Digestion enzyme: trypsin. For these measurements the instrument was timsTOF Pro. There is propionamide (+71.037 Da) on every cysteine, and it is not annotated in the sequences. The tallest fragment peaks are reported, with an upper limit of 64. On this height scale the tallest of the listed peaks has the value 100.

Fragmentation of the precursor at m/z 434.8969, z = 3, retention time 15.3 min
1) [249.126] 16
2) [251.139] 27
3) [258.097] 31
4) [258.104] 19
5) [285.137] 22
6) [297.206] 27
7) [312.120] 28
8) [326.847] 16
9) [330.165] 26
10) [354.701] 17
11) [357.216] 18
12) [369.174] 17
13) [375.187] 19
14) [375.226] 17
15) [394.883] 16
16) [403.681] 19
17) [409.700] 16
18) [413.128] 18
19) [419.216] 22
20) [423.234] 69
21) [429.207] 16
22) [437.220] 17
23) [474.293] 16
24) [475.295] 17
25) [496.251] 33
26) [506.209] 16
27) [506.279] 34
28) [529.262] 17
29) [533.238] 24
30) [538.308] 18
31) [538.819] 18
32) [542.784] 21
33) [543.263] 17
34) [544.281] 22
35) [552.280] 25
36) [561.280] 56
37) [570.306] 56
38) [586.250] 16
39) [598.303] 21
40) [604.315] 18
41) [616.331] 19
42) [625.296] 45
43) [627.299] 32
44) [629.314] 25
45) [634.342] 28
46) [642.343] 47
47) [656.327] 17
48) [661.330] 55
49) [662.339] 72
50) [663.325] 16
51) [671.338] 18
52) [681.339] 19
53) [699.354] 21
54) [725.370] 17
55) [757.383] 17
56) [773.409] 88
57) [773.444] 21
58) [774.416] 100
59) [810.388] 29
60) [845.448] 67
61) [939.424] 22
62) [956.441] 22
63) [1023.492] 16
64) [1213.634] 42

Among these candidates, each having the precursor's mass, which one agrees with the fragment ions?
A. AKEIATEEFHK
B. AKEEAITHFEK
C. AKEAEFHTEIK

B

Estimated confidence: 95%
Peak labels:
423.23,y7^2+
529.26,b5
543.26,y4-NH3
552.28,y9^2+
616.33,y10^2+
642.34,b6
661.33,y5
725.37,b7-H2O
757.38,y6-NH3
774.42,y6
845.45,y7
1213.63,y10-H2O